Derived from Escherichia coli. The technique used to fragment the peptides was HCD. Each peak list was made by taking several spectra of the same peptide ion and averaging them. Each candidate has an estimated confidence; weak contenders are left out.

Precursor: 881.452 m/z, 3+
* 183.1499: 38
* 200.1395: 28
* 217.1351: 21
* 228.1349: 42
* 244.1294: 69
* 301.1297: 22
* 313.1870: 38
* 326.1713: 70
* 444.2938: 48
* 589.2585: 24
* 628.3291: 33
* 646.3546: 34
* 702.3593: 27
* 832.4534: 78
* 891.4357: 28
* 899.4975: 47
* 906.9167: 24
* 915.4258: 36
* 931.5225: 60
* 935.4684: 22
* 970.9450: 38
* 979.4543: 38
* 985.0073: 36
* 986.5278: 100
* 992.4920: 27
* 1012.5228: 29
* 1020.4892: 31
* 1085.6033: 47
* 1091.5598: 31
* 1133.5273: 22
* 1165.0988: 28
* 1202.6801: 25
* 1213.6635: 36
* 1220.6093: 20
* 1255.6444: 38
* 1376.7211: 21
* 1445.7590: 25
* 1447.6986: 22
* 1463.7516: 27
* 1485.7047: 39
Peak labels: 444.2938 is y4, 646.3546 is y6 +SD, 832.4534 is y8 +SV, 931.5225 is y9 +V, 1202.6801 is y12 +GTI, 1445.7590 is y14 +NE, 935.4684 is y18^2+, 985.0073 is y19^2+ +V, 1091.5598 is y21^2+ +NV, 313.1870 is b3 +IAQ, 1220.6093 is y23-H2O^2+
Possible identities:
1) IAQF(deam)NVVSEAHNEGTIVSVSDGVIR	0.90
Modifications: deamidation on F4 | Bond coverage: 10 of 24 | Source protein: ATP synthase subunit alpha (atpA, P0ABB0) | Location: 16-40 | Residues the ladder does not order: I1-Q3, N5-V6, S8-H11, N12-E13, G14-I16, S18-V19, S20-D21, G22-R25